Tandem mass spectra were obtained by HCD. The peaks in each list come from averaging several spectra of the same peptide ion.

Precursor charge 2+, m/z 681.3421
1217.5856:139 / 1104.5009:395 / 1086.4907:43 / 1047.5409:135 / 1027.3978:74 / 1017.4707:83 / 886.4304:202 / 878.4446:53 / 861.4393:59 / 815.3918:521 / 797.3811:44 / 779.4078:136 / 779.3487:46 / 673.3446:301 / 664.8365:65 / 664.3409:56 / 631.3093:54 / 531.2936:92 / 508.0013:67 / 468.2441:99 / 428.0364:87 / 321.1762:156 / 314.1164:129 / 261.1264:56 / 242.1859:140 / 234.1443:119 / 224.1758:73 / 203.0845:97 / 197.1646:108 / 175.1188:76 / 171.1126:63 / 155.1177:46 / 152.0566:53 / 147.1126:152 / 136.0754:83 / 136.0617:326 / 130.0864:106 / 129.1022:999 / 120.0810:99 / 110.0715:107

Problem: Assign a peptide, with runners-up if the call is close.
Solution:
1. KLSM[Oxidation]APSYFSSK (99%)

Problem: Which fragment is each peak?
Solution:
ion	m/z
y1-H2O	129.10
y7	815.39
y8	886.43
y3	321.18
y1	147.11
b2	242.19
y2	234.14
y1-NH3	130.09
immonium F	120.08
y4	468.24
immonium Y	136.08
b2-H2O	224.18
y5	631.31
y7-H2O	797.38